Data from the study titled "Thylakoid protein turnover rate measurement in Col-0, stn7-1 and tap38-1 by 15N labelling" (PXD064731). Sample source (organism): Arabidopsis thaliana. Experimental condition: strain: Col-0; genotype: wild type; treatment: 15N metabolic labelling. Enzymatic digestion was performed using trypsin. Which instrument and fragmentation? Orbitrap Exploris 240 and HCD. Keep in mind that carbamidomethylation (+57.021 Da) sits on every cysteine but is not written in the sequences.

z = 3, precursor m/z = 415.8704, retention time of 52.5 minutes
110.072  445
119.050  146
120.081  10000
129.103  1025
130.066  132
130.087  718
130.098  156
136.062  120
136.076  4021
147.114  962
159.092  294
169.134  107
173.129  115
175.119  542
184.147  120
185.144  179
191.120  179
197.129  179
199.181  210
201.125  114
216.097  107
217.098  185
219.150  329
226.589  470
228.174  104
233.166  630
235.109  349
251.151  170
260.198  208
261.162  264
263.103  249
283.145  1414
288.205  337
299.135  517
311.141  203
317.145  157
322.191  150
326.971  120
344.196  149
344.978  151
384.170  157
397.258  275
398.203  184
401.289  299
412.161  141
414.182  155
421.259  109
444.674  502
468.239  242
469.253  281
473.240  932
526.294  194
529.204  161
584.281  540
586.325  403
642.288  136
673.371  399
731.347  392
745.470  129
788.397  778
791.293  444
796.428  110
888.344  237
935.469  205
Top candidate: FYFDFEHLK
Reliability: confident, 99%
Formula: C63H80N12O15
Calculated mass: 1244.5866 Da
Precursor error: +2.2 ppm
Matched intensity: 66%
Residues the ladder does not order: F1-Y2, F5-E6
Ions assigned:
* 110.07 = immonium H
* 120.08 = immonium F
* 129.10 = y1-H2O
* 130.09 = y1-NH3
* 136.08 = immonium Y
* 147.11 = y1
* 235.11 = internal FD-CO
* 251.15 = internal HL
* 260.20 = y2
* 263.10 = internal FD
* 283.15 = a2
* 311.14 = b2
* 397.26 = y3
* 414.18 = internal FEH
* 468.24 = y7++
* 529.20 = internal DFEH
* 673.37 = y5
* 788.40 = y6
* 935.47 = y7